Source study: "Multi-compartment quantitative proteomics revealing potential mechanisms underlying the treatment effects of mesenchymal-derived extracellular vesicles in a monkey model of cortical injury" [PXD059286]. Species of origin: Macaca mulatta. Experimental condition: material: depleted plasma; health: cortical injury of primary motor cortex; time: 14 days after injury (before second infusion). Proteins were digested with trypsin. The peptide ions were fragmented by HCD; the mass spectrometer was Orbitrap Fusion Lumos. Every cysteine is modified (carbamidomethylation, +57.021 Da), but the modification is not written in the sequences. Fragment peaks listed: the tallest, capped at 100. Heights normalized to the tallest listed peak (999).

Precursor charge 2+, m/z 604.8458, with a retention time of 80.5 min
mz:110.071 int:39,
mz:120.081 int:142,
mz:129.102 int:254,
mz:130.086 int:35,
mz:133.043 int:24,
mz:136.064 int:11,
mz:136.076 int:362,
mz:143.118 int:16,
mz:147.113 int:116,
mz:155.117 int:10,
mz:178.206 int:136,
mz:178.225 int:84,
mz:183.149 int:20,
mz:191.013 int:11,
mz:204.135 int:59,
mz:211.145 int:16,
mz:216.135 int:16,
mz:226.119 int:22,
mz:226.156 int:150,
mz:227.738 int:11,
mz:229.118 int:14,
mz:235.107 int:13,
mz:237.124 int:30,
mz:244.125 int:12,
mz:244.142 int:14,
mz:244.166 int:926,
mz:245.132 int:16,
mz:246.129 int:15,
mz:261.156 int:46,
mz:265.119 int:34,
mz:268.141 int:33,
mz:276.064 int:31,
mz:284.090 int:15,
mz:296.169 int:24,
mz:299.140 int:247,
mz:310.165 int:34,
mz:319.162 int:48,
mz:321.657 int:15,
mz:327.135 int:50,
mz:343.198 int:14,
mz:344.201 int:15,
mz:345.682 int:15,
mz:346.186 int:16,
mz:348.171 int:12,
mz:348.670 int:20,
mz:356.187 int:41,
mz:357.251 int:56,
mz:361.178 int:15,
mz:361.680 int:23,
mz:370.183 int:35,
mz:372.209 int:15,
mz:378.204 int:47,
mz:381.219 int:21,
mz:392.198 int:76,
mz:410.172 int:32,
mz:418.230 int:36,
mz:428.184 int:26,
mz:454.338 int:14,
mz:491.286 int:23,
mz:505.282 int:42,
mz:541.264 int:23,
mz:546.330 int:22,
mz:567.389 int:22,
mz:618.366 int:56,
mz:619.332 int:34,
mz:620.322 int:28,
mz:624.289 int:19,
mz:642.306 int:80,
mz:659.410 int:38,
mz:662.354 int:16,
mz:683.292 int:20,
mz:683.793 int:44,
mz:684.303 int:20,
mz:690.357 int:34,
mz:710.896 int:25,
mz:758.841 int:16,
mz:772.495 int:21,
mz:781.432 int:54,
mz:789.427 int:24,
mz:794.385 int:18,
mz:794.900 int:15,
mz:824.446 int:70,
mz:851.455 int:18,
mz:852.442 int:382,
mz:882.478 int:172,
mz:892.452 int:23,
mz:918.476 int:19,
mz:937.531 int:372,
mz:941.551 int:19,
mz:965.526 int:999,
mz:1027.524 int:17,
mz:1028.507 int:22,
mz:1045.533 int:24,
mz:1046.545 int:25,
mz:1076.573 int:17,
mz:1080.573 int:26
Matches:
1. (pyro)-QRLCTPLLPK - 99%
Mods: cyclisation to pyroglutamate on the N-terminus | Elemental formula: C54H93N15O14S | Monoisotopic mass: 1207.6747 Da | Bonds covered: 6 of 9 | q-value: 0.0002 | Neutral mass: 1207.677 Da
Fragment ions: b8 965.526; y2 244.166; b7 852.442; a8 937.531; y1-18 129.102; y2-18 226.156; y1 147.113; b5 642.306; a7 824.446; y3 357.251; y1-17 130.086; b6^2 370.183; b2 268.141; imm(C(cam)) 133.043; y5 567.389; int(PL-28) 183.149; y8 941.551; b5-18 624.289; int(PL) 211.145; b6-18^2 361.178; b5^2 321.657
Likely also present: YYTYLIMNK (2+), giving y2 261.156; b2 327.135; y3 392.198; b3 428.184; y4 505.282; y5 618.366; y6 781.432; y7 882.478